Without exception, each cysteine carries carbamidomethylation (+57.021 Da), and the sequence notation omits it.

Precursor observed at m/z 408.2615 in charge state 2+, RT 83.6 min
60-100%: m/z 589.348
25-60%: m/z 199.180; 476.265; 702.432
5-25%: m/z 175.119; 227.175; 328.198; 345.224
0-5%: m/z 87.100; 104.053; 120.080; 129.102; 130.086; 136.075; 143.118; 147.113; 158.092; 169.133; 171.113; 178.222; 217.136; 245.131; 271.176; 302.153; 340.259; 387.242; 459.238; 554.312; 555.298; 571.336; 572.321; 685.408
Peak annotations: y5 (589.348), a2 (199.180), y4 (476.265), y6 (702.432), b2 (227.175), y3 (345.224), y1 (175.119), y3-17 (328.198), y4-17 (459.238), LMG internal (302.153), y5-17 (572.321), y1-17 (158.092), LM-28 internal (217.136), LM internal (245.131), y2-17 (271.176), GL-28 internal (143.118), b3 (340.259), imm(M) (104.053), y6-17 (685.408), GL internal (171.113)
Match: ILLMGLR
Match confidence: 99%
Chemical formula: C37H70N10O8S
Precursor error: -1.8 ppm
Explained intensity: 94%
Backbone bonds with an ion: 5 of 6
Measured neutral mass: 814.508 Da
Residues the ladder does not order: G5-L6

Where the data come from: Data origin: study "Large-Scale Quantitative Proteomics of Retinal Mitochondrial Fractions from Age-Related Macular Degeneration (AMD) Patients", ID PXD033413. The sample was obtained from Homo sapiens. Sample details: material: retinal pigment epithelium, organelle-enriched fraction; clinical group: no AMD (Minnesota Grading System stage 1). Cleaved with trypsin. Mass spectrometer: Orbitrap Fusion Lumos.